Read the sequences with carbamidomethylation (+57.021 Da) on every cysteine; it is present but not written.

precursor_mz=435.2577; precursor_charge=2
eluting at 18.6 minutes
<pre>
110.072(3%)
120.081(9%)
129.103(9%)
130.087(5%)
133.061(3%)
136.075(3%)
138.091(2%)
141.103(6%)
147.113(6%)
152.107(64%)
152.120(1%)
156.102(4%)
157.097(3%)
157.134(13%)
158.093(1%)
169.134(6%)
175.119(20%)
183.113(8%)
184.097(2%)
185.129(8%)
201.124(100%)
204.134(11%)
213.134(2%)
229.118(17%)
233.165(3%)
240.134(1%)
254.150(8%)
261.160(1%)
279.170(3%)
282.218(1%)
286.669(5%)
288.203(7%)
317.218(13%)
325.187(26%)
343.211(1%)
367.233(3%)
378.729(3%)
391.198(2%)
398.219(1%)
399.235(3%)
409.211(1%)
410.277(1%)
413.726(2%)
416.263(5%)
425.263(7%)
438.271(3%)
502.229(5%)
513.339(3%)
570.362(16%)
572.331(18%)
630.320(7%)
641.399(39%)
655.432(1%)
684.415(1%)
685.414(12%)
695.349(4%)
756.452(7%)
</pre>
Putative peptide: DLAGK[Crotonyl]LGK - almost certain
Theoretical neutral mass: 868.5018 Da | Mass error: -1.1 ppm | Matched intensity: 54% | Bond coverage: 6 of 7 | Protein match: Chemotaxis protein CheA (cheA, P07363) | Organism: Escherichia coli | Order not shown by the fragments: D1-L2
What each peak is: 201.124 a2; 641.399 y6; 325.187 int. AGK[Crotonyl]; 229.118 b2; 570.362 y5; 157.134 int. LA-CO; 317.218 y3; 204.134 y2; 129.103 y1-H2O; 185.129 int. LA; 254.150 int. GK[Crotonyl]; 147.113 y1; 130.087 y1-NH3; 367.233 int. GK[Crotonyl]L; 438.271 int. LAGK[Crotonyl]; 513.339 y4

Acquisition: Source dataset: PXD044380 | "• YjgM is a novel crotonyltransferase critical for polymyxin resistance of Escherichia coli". The origin of the sample is Escherichia coli. Experimental condition: material: whole-cell protein; genotype: wild type; extract: crotonyl-lysine peptide enrichment. Cleaved with trypsin. Instrument: Q Exactive, HCD.